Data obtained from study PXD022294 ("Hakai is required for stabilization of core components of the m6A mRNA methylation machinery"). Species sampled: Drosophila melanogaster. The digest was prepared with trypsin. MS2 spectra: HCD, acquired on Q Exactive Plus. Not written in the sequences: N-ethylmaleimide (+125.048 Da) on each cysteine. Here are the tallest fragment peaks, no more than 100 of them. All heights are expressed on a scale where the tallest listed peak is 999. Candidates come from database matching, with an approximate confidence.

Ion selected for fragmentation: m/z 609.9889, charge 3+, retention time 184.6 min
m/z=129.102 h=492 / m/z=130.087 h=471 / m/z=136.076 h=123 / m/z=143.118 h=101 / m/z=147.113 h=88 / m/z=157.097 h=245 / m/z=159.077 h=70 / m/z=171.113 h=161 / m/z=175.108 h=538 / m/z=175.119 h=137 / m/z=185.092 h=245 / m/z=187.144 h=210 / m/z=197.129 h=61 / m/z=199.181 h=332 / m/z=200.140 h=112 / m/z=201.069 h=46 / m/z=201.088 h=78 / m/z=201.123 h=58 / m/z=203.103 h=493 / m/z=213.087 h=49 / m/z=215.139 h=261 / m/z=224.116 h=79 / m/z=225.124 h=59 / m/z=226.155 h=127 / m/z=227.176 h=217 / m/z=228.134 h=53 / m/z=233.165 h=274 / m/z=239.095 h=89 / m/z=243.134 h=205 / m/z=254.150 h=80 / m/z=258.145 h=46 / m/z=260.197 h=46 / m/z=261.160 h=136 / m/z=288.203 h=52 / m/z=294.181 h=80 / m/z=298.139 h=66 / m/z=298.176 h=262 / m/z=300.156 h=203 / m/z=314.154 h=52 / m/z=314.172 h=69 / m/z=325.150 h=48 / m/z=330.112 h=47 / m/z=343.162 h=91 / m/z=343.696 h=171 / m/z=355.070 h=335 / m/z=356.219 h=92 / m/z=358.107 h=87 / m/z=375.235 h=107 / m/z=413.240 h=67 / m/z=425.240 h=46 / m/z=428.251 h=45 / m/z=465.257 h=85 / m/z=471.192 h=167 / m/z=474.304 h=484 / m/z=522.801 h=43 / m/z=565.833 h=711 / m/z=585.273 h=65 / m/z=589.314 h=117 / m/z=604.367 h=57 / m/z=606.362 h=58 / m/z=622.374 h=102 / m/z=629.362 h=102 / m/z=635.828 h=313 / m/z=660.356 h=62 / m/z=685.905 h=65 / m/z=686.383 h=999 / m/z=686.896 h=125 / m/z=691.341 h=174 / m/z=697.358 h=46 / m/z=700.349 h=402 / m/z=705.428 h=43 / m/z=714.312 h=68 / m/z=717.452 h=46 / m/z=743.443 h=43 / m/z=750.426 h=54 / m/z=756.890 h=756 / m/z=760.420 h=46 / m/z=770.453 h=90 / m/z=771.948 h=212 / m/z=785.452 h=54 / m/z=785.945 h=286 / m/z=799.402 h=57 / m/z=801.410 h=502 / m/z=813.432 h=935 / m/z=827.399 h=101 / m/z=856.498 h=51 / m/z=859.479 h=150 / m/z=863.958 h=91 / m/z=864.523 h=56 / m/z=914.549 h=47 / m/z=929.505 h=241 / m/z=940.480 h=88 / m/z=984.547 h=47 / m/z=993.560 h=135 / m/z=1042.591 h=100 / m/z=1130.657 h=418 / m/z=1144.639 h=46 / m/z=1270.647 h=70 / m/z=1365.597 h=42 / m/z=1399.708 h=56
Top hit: TTILECLKDPDVSIR (99%)
Chemical formula: C79H134N20O27S | Precursor mass error: +0.0 ppm | Share of listed intensity explained: 50% | Organism: Drosophila melanogaster | Residues the ladder does not order: P10-D11
Matched peaks: 175.108 a2 | 175.119 y1 | 185.092 b2-H2O | 187.144 int. TI-CO | 197.129 int. TI-H2O | 201.123 int. SI | 203.103 b2 | 213.087 int. DP | 215.139 int. TI | 225.124 int. LE-H2O | 243.134 int. LE | 288.203 y2 | 298.176 b3-H2O | 330.112 int. EC-CO | 343.696 y6++ | 358.107 int. EC | 375.235 y3 | 465.257 y8++ | 471.192 int. LEC | 474.304 y4 | 585.273 int. CLKD | 635.828 y10++ | 686.383 y6 | 691.341 y11-H2O++ | 700.349 y11++ | 756.890 y12++ | 801.410 y7 | 813.432 y13++ | 863.958 y14++ | 929.505 y8 | 1042.591 y9 | 1270.647 y10
Probable co-eluting peptide: ILEFIAVSSLK, charge 2, m/z 610.37; its peaks: 147.113 y1 | 227.176 b2 | 260.197 y2 | 356.219 b3 | 604.367 y6 | 717.452 y7 | 864.523 y8 | 993.560 y9